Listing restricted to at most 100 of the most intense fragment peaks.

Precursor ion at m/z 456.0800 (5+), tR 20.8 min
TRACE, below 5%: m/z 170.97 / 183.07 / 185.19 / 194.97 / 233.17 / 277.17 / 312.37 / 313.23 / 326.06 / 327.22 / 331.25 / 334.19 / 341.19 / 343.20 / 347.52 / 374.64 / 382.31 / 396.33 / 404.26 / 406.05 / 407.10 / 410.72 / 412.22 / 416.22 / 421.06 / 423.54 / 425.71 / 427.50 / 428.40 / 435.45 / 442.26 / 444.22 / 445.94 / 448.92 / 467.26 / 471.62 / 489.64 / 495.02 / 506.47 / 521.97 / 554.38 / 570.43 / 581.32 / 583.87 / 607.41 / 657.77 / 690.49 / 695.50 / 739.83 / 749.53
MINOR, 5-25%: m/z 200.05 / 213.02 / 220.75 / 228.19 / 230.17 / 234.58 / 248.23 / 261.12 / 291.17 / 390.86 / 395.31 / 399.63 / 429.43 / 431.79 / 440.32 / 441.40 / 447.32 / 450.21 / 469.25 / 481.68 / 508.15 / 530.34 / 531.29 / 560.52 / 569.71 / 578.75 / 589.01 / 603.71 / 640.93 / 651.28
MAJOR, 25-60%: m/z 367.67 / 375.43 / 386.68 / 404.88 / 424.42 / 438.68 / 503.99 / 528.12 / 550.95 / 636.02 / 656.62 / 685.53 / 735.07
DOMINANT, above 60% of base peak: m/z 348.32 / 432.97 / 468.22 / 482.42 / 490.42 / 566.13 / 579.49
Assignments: 482.42 is y8++ | 560.52 is y9++ +R | 343.20 is b1 +(+229.16)-L | 440.32 is b2 +P | 220.75 is b2++ | 399.63 is b3++ +K(+229.16) | 579.49 is b7++ | 438.68 is b8+++ +R | 441.40 is b2 isotope
Sequences that fit: {"(+229.16)-LPK(+229.16)GVGFRVGGETGSK(+229.16)": "90%"}
Calculated monoisotopic mass: 2275.3621 Da | Mass error: +0.7 ppm | Bonds covered: 5 of 15 | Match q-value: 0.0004 | Source protein: Peptidyl-glycine alpha-amidating monooxygenase (Pam, P97467) | Precursor neutral mass: 2275.364 Da | Residues the ladder does not order: G4-F7, V9-K16

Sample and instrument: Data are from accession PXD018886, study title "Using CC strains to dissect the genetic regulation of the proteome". Taxon: Mus musculus. Sample details: material: liver; strain: Collaborative Cross inbred strains (mixed); mixed: 10 Collaborative Cross mice of both sexes plus pooled reference channel. Protease for the digest: trypsin. The mass spectrometer used was Orbitrap Fusion Lumos, with CID as the fragmentation method. The fragment scans are low resolution (about ±0.5 m/z).